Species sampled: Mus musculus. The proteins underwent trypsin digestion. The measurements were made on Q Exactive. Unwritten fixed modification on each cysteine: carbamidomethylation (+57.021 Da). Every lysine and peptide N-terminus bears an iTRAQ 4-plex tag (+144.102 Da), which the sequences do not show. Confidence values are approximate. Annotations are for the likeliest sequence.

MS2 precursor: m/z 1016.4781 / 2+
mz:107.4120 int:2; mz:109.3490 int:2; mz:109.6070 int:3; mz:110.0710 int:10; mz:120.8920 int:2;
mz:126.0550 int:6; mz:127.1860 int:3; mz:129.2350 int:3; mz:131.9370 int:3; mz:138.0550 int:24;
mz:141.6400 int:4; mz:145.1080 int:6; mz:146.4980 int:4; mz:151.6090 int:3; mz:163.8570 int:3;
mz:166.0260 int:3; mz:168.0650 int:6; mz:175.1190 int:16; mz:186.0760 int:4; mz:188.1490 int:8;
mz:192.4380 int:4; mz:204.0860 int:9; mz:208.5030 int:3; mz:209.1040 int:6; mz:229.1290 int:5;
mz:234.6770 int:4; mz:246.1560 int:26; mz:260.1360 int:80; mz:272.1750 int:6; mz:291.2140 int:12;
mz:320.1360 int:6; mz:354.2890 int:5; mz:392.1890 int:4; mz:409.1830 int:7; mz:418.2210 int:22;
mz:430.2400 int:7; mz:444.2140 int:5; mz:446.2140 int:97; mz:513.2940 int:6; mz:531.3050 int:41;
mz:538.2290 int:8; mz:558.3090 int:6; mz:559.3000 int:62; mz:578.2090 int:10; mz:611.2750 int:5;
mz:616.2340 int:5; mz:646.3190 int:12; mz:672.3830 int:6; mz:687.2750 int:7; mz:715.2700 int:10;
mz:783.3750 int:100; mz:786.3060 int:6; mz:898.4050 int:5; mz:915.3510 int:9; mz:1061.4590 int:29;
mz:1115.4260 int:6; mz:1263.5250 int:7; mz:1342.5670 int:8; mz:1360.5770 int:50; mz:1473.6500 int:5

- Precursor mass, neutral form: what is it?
  Neutral mass = 2 × (m/z − 1.00728) = 2030.942 Da.

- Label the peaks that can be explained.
  175.12	y1 +R
246.16	y2 +A
646.32	y6
783.38	y7 +H
898.41	y8 +D
1061.46	y9 +Y
1263.53	y11 +SD
1360.58	y12 +P
1473.65	y13 +L
260.14	b1 +D
446.21	b2 +W
559.30	b3 +I
672.38	b4 +L
229.13	y2-NH3
1342.57	y12-H2O
418.22	a2
531.31	a3
209.10	internal HA
409.18	internal HAEA
578.21	internal PSDYD
715.27	internal PSDYDH
110.07	imm H
145.11	cleaved tag

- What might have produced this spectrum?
  1) DWILPSDYDHAEAEAR (confidence 99%)

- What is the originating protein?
  Calumenin (Calu, O35887), residues 256 to 271.